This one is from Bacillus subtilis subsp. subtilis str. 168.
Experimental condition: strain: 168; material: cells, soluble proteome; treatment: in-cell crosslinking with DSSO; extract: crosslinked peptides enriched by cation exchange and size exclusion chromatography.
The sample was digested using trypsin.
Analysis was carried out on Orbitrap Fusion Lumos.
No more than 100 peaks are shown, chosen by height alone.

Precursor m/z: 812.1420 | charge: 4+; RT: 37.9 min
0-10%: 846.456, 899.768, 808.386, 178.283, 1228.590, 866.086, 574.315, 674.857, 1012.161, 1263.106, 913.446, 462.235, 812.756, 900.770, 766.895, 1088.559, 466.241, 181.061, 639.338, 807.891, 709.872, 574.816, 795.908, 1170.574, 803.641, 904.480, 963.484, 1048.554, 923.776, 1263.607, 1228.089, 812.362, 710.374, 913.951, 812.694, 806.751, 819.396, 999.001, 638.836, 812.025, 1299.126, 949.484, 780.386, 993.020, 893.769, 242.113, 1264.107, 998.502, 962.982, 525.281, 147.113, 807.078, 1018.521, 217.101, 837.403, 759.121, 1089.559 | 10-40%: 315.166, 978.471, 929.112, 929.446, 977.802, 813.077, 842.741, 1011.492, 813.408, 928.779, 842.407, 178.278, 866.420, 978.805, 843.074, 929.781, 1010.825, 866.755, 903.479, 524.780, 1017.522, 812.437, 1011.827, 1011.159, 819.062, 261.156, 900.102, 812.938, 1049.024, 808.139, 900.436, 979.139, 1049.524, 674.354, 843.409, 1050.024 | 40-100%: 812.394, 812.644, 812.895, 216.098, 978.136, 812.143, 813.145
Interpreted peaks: 147.113 (y1), 261.156 (y2), 913.446 (y16^2), 962.982 (y17^2), 998.502 (y18^2), 1049.024 (y19^2), 780.386 (y21^3), 1263.106 (y23^2), 842.407 (y23^3), 866.086 (y24^3), 899.768 (y25^3), 928.779 (y26^3), 977.802 (y27^3), 1010.825 (y28^3), 216.098 (b2), 315.166 (b3), 462.235 (b4), 807.891 (prec-NH3^4), 812.143 (prec^4), 217.101 (b2 isotope), 808.139 (prec-NH3^4 isotope), 808.386 (prec-NH3^4 2nd isotope), 812.394 (prec^4 isotope), 812.644 (prec^4 2nd isotope), 812.895 (prec^4 3rd isotope), 842.741 (y23^3 isotope), 843.074 (y23^3 2nd isotope), 843.409 (y23^3 3rd isotope), 866.420 (y24^3 isotope), 866.755 (y24^3 2nd isotope), 900.102 (y25^3 isotope), 900.436 (y25^3 2nd isotope), 900.770 (y25^3 3rd isotope), 913.951 (y16^2 isotope), 929.112 (y26^3 isotope), 929.446 (y26^3 2nd isotope), 929.781 (y26^3 3rd isotope), 963.484 (y17^2 isotope), 978.136 (y27^3 isotope), 978.471 (y27^3 2nd isotope), 978.805 (y27^3 3rd isotope), 999.001 (y18^2 isotope), 1011.159 (y28^3 isotope), 1011.492 (y28^3 2nd isotope), 1011.827 (y28^3 3rd isotope), 1049.524 (y19^2 isotope), 1050.024 (y19^2 2nd isotope), 1263.607 (y23^2 isotope), 1264.107 (y23^2 2nd isotope)
Possible peptides:
* SQVFSTAADNQTAVDIHVLQGERPM(ox)SADNK, 90%
Modified residues: oxidation on M25
Calculated mass: 3244.5419 Da
Matched intensity: 69%
Source protein: Chaperone protein DnaK (dnaK, P17820)
Location: 393-422
Organism: Bacillus subtilis
Precursor neutral mass: 3244.539 Da